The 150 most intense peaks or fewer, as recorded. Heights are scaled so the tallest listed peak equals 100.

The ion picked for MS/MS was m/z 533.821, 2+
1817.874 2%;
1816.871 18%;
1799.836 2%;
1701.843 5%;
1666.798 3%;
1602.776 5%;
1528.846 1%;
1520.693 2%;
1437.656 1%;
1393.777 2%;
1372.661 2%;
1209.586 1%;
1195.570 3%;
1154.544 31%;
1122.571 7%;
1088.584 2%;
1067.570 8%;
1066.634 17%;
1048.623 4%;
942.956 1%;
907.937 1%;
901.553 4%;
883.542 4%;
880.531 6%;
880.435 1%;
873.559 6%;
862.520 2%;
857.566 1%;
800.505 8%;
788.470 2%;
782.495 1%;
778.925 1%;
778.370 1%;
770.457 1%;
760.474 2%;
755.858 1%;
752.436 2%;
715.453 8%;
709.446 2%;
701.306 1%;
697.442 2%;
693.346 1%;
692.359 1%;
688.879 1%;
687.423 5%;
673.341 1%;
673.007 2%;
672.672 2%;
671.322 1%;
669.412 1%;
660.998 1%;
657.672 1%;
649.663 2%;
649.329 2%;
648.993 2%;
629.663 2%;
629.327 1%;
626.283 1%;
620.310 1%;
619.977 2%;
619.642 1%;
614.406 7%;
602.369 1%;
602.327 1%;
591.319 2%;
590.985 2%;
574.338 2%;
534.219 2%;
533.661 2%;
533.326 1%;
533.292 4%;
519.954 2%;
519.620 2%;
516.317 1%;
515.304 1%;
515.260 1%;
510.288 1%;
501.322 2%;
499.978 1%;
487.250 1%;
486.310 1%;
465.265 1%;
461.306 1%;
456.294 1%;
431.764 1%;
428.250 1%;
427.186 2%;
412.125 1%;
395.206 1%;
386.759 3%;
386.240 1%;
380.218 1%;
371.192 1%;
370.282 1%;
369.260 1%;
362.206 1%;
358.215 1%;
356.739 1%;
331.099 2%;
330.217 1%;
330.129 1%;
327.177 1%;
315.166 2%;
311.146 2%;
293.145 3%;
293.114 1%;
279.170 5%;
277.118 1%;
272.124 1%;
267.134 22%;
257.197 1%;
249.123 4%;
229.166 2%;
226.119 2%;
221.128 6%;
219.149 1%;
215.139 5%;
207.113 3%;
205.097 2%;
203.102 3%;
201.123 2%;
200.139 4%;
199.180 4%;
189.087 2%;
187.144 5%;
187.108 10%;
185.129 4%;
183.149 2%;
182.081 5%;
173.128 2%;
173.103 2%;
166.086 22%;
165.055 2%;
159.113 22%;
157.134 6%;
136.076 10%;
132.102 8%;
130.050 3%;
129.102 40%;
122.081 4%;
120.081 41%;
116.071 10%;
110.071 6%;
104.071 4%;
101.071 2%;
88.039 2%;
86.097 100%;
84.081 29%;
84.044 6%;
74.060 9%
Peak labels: 166.086 (y(1) +F); 267.134 (y(2) +T); 380.218 (y(3) +L); 752.436 (y(6) +KMI); 880.531 (y(7) +K); 187.108 (b(2) +SV); 574.338 (b(5) +KKM); 687.423 (b(6) +I); 800.505 (b(7) +L); 901.553 (b(8) +T); 249.123 (y(2)-H2O); 362.206 (y(3)-H2O); 862.520 (y(7)-H2O); 431.764 (y(7)-H2O^2); 669.412 (b(6)-H2O); 782.495 (b(7)-H2O); 883.542 (b(8)-H2O); 159.113 (a(2)); 873.559 (a(8)); 1066.634 (prec); 358.215 (MIL internal); 486.310 (KMIL internal); 501.322 (KKMI internal); 74.060 (immonium T); 84.081 (immonium K-NH3); 86.097 (immonium L/I); 120.081 (immonium F)
Proposed peptide: SVKKMILTF [99%]
Modified residues: none
Chemical formula: C50H87N11O12S
Share of listed intensity explained: 46%
Backbone bonds with an ion: 6 of 8
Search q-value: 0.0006
Source protein: Beta-catenin-like protein 1 (CTNNBL1, Q8WYA6)
Protein positions: 81-89
Order taken from the database: S1-V2, K4-M5

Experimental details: The study's record names Homo sapiens and Human immunodeficiency virus 1. The sample: strain: CD4.221-C*12:02; material: B lymphoblastoid cells; treatment: HIV-1 NL4-3 PolV472A infection; genotype: virus Pol V472A mutant; time: 3 days post infection; extract: HLA class I peptides (W6/32 immunoprecipitation); fraction: odd fraction pool. No protease was added before measurement. Recorded on Q Exactive HF.